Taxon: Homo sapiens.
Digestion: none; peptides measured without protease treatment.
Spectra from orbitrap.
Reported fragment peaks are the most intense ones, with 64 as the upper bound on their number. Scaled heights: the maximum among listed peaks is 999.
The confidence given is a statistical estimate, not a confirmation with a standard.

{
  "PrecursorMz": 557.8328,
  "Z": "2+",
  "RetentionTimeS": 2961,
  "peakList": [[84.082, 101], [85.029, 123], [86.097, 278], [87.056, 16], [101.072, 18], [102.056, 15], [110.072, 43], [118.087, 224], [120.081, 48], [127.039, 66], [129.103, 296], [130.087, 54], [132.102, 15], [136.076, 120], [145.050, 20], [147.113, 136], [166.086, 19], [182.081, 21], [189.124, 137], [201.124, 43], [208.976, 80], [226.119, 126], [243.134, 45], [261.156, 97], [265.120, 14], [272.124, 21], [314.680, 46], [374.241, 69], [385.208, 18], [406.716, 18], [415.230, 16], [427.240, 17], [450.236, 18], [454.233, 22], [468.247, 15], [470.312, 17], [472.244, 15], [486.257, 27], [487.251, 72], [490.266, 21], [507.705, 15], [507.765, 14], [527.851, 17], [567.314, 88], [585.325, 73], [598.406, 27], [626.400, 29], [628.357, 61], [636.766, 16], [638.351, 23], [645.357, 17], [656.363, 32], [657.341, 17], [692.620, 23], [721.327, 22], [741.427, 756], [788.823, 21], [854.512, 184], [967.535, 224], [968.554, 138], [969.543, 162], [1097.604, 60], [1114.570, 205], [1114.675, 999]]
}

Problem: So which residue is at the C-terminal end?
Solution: Lysine, K.

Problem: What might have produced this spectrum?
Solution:
1. SRIIGVDINK | 98%

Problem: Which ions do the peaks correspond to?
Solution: y1 (147.113), y2 (261.156), y3 (374.241), y6 (645.357), b4 (470.312), b6 (626.400), b7 (741.427), b8 (854.512), b9 (968.554), y1-H2O (129.103), y1-NH3 (130.087), y4-NH3 (472.244), a6 (598.406), int(GVD) (272.124), int(IGVD) (385.208), immonium K-NH3 (84.082), immonium L/I (86.097), immonium N (87.056)

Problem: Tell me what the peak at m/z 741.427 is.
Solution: At m/z 741.427 the ion is b7, which denotes the first 7 residues (SRIIGVD), charge 1+.

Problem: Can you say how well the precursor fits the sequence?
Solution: Compared with the calculated m/z (557.8326), the error amounts to +0.4 ppm.